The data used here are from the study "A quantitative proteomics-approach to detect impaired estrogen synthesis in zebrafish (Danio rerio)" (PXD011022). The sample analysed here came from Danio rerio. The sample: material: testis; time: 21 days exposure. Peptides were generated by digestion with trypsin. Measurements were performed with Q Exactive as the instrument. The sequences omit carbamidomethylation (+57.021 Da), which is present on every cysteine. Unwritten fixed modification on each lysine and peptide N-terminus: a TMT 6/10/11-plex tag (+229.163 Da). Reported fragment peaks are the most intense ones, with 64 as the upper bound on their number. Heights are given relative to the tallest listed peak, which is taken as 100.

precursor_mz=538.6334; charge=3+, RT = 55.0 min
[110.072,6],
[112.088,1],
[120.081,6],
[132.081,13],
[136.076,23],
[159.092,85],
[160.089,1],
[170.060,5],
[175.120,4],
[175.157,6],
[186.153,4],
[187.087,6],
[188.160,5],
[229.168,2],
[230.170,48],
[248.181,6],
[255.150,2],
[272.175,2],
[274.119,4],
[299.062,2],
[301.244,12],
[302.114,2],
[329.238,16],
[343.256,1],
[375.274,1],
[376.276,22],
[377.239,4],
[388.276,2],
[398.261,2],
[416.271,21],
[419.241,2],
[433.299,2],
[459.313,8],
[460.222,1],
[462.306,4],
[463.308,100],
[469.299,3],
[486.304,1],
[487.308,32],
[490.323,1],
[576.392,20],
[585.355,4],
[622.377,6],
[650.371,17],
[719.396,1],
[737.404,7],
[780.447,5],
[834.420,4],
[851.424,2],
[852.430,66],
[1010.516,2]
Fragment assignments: [(376.276, "y(1)+"), (463.308, "y(2)+"), (576.392, "y(3)+"), (329.238, "b(1)+"), (416.271, "b(2)+"), (487.308, "b(3)+"), (650.371, "b(4)+"), (737.404, "b(5)+"), (852.430, "b(6)+"), (398.261, "b(2)-H2O+"), (469.299, "b(3)-H2O+"), (719.396, "b(5)-H2O+"), (834.420, "b(6)-H2O+"), (301.244, "a(1)+"), (388.276, "a(2)+"), (459.313, "a(3)+"), (622.377, "a(4)+"), (274.119, "int. DW-CO"), (302.114, "int. DW"), (136.076, "Imm-Y"), (159.092, "Imm-W"), (230.170, "intact tag")]
Top hit: VSAYSDWISK
Reliability: confident, 99%
Modifications: only the fixed ones
Formula: C69[13C]8H118N14[15N]2O21
Precursor error: -5.1 ppm
Bonds covered: 9 of 9
Protein: pancreatic elastase II (ela2l, Q7SZ51)
Organism: Danio rerio
Neutral mass: 1612.878 Da
Order not fixed by the main ion series: none